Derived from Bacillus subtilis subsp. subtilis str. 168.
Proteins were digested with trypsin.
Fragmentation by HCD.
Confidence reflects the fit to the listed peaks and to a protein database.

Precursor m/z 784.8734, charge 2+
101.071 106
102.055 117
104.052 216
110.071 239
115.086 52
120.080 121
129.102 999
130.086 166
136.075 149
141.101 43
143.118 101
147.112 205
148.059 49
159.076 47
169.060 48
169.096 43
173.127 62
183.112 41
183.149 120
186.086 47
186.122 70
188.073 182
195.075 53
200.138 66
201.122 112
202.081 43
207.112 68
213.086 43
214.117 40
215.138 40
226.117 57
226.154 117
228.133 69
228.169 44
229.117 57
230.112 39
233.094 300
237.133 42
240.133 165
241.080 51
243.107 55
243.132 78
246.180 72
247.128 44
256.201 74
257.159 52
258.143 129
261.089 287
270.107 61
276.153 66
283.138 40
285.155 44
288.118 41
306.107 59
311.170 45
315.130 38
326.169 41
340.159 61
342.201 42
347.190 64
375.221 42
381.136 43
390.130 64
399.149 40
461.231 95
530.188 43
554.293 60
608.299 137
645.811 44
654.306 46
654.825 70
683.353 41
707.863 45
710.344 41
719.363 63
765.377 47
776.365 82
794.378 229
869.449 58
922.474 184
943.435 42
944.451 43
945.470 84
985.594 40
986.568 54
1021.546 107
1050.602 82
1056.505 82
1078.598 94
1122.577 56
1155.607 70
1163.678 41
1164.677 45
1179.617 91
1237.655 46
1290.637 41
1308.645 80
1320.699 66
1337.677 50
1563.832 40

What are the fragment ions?
147.112: y1
276.153: y2
347.190: y3
461.231: y4
608.299: y5
794.378: y6
922.474: y7
1021.546: y8
1122.577: y9
1179.617: y10
1308.645: y11
654.825: y11 2+
261.089: b2
390.130: b3
129.102: y1-H2O
130.086: y1-NH3
258.143: y2-H2O
1290.637: y11-H2O
710.344: y12-H2O 2+
530.188: b5-H2O
943.435: b8-H2O
233.094: a2
776.365: precursor-NH3 2+
270.107: internal Q(deam)GT-H2O
288.118: internal Q(deam)GT
315.130: internal NAE
102.055: immonium E
104.052: immonium M
120.080: immonium F

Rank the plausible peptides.
MEQ(deam)GTVKWFNAEK
Assignment confidence: very high
Other possibilities: -

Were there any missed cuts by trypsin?
Count: 1. Location: after K7.

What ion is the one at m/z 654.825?
m/z 654.825, ion y11 2+, the last 11 residues (QGTVKWFNAEK), charge 2+.